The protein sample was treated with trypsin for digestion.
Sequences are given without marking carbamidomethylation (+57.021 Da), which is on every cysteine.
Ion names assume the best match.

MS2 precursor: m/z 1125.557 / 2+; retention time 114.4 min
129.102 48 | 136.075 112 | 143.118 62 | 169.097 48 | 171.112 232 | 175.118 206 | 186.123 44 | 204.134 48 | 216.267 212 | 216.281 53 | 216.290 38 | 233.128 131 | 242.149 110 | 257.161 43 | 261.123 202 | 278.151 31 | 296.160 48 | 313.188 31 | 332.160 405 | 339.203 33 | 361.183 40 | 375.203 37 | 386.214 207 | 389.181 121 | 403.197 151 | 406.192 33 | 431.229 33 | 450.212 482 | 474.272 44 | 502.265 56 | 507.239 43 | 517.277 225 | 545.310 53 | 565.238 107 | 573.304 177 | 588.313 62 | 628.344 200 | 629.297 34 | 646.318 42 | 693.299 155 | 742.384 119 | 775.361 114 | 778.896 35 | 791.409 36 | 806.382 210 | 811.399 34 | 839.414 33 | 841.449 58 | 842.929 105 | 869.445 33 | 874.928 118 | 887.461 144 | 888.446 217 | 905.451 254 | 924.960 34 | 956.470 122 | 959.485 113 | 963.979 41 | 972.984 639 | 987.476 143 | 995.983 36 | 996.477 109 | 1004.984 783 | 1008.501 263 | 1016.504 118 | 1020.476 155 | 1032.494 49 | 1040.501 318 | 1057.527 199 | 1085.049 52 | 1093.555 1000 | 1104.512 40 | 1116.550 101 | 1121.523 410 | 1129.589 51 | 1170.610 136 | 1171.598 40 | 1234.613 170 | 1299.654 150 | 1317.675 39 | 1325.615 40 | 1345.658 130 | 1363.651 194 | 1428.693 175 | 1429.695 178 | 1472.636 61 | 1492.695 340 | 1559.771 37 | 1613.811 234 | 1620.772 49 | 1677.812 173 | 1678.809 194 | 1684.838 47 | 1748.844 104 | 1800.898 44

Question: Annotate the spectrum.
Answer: 1093.555 = prec-CH4SO++, 1004.984 = y18++, 972.984 = y18-CH4SO++, 332.160 = internal APY, 1492.695 = y13, 1040.501 = y19++, 1008.501 = y19-CH4SO++, 1613.811 = y15-CH4SO, 171.112 = b2, 517.277 = internal PYAGK, 175.118 = y1, 1678.809 = y15 iso1, 1363.651 = y12, 1429.695 = y13-CH4SO iso1, 573.304 = b6, 1428.693 = y13-CH4SO, 1677.812 = y15, 1234.613 = y11, 403.197 = internal APYA, 1299.654 = y12-CH4SO, 887.461 = b9, 1170.610 = y11-CH4SO, 389.181 = internal PYAG, 874.928 = y16++, 1016.504 = b10, 136.075 = imm(Y), 242.149 = b3, 996.477 = y18-NH3++, 842.929 = y16-CH4SO++, 1748.844 = y16, 1116.550 = prec-H2O++, 143.118 = a2, 502.265 = b5, 545.310 = a6, 1684.838 = y16-CH4SO, 474.272 = a5, 257.161 = internal AGK, 646.318 = internal PYAGKE, 995.983 = y18-H2O++, 431.229 = internal VAPY, 339.203 = b4, 839.414 = y15++, 869.445 = b9-H2O

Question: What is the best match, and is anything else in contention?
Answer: AVAPYAGKEEM[Oxidation]TDVLDVQAAR [99%]